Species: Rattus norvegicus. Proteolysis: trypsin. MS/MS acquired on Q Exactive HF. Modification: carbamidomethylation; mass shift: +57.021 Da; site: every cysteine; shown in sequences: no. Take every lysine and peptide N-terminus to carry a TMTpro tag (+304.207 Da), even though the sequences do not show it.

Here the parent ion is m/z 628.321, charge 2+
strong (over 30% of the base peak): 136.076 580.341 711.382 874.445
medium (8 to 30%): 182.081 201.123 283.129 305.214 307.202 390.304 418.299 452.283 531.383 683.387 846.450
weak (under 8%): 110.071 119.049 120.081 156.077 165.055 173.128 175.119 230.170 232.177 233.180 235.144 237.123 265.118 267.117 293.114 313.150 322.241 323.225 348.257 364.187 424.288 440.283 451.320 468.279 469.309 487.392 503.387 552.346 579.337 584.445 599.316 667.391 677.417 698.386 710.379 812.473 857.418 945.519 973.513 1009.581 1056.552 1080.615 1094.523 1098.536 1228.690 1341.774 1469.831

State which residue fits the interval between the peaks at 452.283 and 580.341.
Delta = 128.058; match: glutamine (Q) (residue mass 128.059).

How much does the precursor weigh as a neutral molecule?
Multiplying (m/z − 1.00728) by 2 gives a neutral mass of 1254.627 Da.

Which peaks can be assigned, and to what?
182.08 is y1 +Y, 283.13 is y2 +T, 452.28 is b1 +F, 580.34 is b2 +Q, 711.38 is b3 +M, 874.45 is b4 +Y, 973.51 is b5 +V, 265.12 is y2-H2O, 364.19 is y3-H2O, 857.42 is b4-NH3, 1056.55 is b6-H2O, 424.29 is a1, 552.35 is a2, 683.39 is a3, 846.45 is a4, 945.52 is a5, 173.13 is internal VT-CO, 201.12 is internal VT, 120.08 is imm(F), 136.08 is imm(Y), 305.21 is tag ion

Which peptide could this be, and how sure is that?
FQMYVTY (99%)

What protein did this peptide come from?
Kalirin (Kalrn, P97924), residues 1342 to 1348 (not unique: other genes encoding it, 1).

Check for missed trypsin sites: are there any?
Zero missed sites.